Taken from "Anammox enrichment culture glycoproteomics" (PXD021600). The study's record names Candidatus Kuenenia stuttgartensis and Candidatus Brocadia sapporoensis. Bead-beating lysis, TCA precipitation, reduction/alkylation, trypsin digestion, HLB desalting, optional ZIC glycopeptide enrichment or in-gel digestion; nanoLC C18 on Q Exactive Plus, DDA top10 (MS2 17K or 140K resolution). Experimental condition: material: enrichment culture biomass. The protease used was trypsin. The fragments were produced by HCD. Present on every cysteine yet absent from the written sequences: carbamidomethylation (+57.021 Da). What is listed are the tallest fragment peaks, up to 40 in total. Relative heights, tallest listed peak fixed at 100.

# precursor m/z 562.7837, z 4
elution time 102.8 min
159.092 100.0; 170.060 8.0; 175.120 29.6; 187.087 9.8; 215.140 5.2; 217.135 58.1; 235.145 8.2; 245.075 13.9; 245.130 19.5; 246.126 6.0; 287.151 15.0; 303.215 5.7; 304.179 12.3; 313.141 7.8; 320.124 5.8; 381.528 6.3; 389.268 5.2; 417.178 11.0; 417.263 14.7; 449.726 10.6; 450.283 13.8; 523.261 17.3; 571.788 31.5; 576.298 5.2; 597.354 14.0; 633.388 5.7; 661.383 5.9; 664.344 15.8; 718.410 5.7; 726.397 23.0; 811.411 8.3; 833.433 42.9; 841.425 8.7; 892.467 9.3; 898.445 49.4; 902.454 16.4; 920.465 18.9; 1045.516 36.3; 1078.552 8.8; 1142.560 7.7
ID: FRLPFGDSWPFGDEFFKR
Certainty: firm, 99%
Share of listed intensity explained: 88% | Bonds covered: 15 of 17 | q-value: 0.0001 | From protein: Similar to serine proteinase HtrA/DegQ/DegS family (htrA, Q1Q415) | Location: 71-88 | Order not fixed by the main ion series: F1-R2, P4-F5
Peak assignments:
- 159.092: imm(W)
- 175.120: y1
- 217.135: y3-NH3^2
- 245.075: internal-DE
- 245.130: internal-PF
- 287.151: b2-NH3
- 303.215: y2
- 304.179: b2
- 320.124: internal-FGD
- 381.528: y9^3
- 389.268: a3
- 417.178: internal-PFGD
- 417.263: b3
- 449.726: y7^2
- 450.283: y3
- 523.261: y8^2
- 571.788: y9^2
- 597.354: y4
- 633.388: a5
- 661.383: b5
- 718.410: b6
- 726.397: y5
- 833.433: b7
- 841.425: y6
- 892.467: a8
- 898.445: y7
- 902.454: b8-H2O
- 920.465: b8
- 1045.516: y8
- 1142.560: y9